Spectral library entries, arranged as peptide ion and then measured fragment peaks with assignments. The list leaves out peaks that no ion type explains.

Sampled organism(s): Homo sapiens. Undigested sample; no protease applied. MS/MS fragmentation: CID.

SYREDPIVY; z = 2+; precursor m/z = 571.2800
[182.081, 8] y1;
[281.149, 14] y2;
[407.203, 1] b3;
[431.208, 3] b7^2;
[471.737, 6] b8-H2O^2;
[480.742, 100] b8^2;
[491.286, 4] y4;
[651.272, 5] b5;
[861.409, 40] b7;
[960.477, 41] b8
Posterior probability: 99%